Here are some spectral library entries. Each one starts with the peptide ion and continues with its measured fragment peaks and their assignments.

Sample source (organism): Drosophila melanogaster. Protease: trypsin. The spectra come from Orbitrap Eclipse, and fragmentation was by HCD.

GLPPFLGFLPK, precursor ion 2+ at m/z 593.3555
110.071	41	?
120.081	58	immonium F
126.055	15	?
129.102	112	y1-H2O
130.086	15	y1-NH3
133.086	33	?
136.075	39	?
143.118	132	a2
147.113	41	y1
149.045	12	?
157.133	11	?
159.091	15	?
166.061	21	?
167.055	21	?
167.118	11	PP-CO internal
169.133	12	?
171.113	34	b2
173.128	11	?
175.119	14	?
185.165	12	?
187.144	25	?
195.112	19	PP internal
199.180	12	?
201.123	12	?
209.128	10	?
210.149	18	?
215.139	21	?
217.134	32	PF-CO internal
221.084	30	?
225.043	10	?
226.155	70	y2-H2O
227.139	12	y2-NH3
227.200	21	?
229.143	18	?
234.124	15	?
239.095	66	?
242.149	11	?
244.165	305	y2
245.129	36	PF internal
251.150	23	?
268.166	14	b3
277.217	10	?
285.010	134	?
288.137	10	?
299.062	77	?
318.180	15	FLG internal
342.181	31	PPF internal
344.975	15	?
351.252	23	?
355.070	392	?
357.249	21	y3
358.213	20	PFL internal
359.210	10	?
373.081	17	?
400.985	11	?
415.035	18	?
415.233	12	PFLG internal
418.995	27	?
427.269	12	?
455.265	37	LPPF internal
458.272	27	?
459.776	240	y8^2
461.258	14	?
508.302	999	y9^2
512.286	21	b5
534.311	41	?
561.339	50	y5
562.302	51	PFLGF internal
631.360	27	?
647.392	33	?
655.411	14	?
659.355	131	PPFLGF internal
674.423	78	y6
675.386	77	PFLGFL internal
719.909	12	?
742.442	11	?
744.444	99	?
772.438	262	?
783.435	12	?
821.491	97	y7
887.503	30	?
918.543	311	y8
1015.596	130	y9
Reliability: 99%

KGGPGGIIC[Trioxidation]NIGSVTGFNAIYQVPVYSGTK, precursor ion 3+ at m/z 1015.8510
159.091	64	?
168.065	36	?
169.097	37	b2-NH3
169.133	32	VP-CO internal
171.113	38	GI internal
175.118	38	?
181.096	41	?
183.149	36	?
186.076	34	?
197.128	50	VP internal
199.107	29	?
200.139	48	NI-CO internal
204.086	55	?
209.128	27	?
211.144	40	?
212.103	49	GGP internal
215.139	45	?
226.118	41	b3-NH3
228.134	47	NI internal
229.118	32	?
240.134	52	IGS-H2O internal
258.146	40	IGS internal
285.156	31	NIG internal
292.129	106	YQ internal
297.119	84	?
299.172	56	NAI internal
305.182	61	y3
310.159	37	?
311.171	32	?
325.187	29	QVP internal
327.166	45	?
384.188	29	?
390.177	80	GFNA internal
391.198	47	YQV internal
392.214	126	y4
397.217	45	b5
405.212	34	IYQ internal
438.271	41	PGGII internal
454.240	46	b6
458.237	38	?
490.260	29	?
491.224	75	?
505.172	34	?
523.253	32	?
539.330	35	a7
553.151	31	?
555.276	142	y5
559.285	43	?
567.324	155	b7
587.280	58	?
590.288	45	?
600.315	31	?
605.306	29	?
652.411	40	a8
680.407	351	b8
723.449	66	?
731.404	36	?
732.411	39	?
733.389	40	y7-H2O
734.346	76	?
749.432	36	?
751.397	999	y7
819.402	38	?
831.401	35	b9
836.455	36	?
847.428	57	?
850.465	281	y8
877.482	100	?
896.434	71	b19^2
911.483	34	?
912.143	55	?
914.966	43	?
928.418	40	b10-NH3
937.506	51	?
945.447	88	b10
961.491	99	y9-NH3
962.512	39	?
978.524	193	y9
1011.786	76	?
1041.505	69	b11-NH3
1058.531	145	b11
1110.923	51	?
1115.555	34	b12
1123.567	48	y10-H2O
1129.086	42	?
1141.586	608	y10
1184.568	46	b13-H2O
1243.110	39	?
1243.613	120	?
1254.669	207	y11
1262.648	43	?
1284.637	44	?
1301.651	60	b14
1314.671	34	?
1325.706	92	y12
1329.688	46	?
1375.753	44	?
1439.746	73	y13
1643.848	38	y15
1744.876	42	y16
Reliability: 90%

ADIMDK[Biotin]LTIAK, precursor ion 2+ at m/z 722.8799
129.102	583	y1-H2O
130.065	77	?
130.086	137	y1-NH3
133.061	78	?
133.086	81	?
136.076	584	?
141.066	72	?
141.102	60	?
143.118	268	?
147.113	317	y1
157.133	52	IA-CO internal
159.076	108	a2
159.091	180	?
169.133	87	?
171.113	84	?
173.055	76	?
173.128	195	?
175.119	115	?
183.113	65	?
183.149	54	?
185.128	48	IA internal
185.165	65	?
186.124	54	?
187.071	160	b2
187.144	72	LT-CO internal
190.082	50	?
197.128	79	LT-H2O internal
199.180	50	?
200.139	146	y2-H2O
201.123	212	y2-NH3
202.082	52	?
207.113	46	?
215.139	121	LT internal
217.137	133	?
218.150	568	y2
226.118	50	?
227.085	54	?
227.176	52	?
228.134	96	?
229.118	58	DI internal
233.092	75	?
233.129	62	?
240.134	49	?
242.186	65	?
244.129	81	?
251.102	112	?
254.150	67	?
256.202	84	?
261.122	47	?
272.161	83	a3
279.098	110	?
284.197	48	?
300.156	421	b3
310.158	619	?
315.166	46	?
331.234	251	y3
341.145	47	?
359.156	51	?
360.159	62	DIM internal
373.191	78	?
389.183	78	?
432.282	497	y4
470.206	132	DK[Biotin] internal
470.262	47	?
473.247	167	?
545.366	327	y5
551.300	58	?
573.307	327	y8^2
583.291	169	DK[Biotin]L internal
601.248	196	MDK[Biotin] internal
629.848	177	y9^2
636.309	99	?
666.328	117	?
684.336	47	DK[Biotin]LT internal
686.419	49	?
714.331	146	IMDK[Biotin] internal
779.411	56	?
797.367	120	?
815.378	75	?
822.412	136	?
823.414	148	?
881.517	52	?
899.537	448	y6
900.394	95	b6
910.452	98	?
928.462	50	?
935.493	57	?
996.553	50	y7-H2O
1014.564	925	y7
1036.541	57	?
1096.515	101	b8-H2O
1127.590	50	y8-H2O
1145.605	999	y8
1152.571	69	?
1155.598	51	?
1222.604	47	?
1223.608	78	?
1258.688	125	y9
1293.640	63	?
1294.647	73	?
Reliability: 90%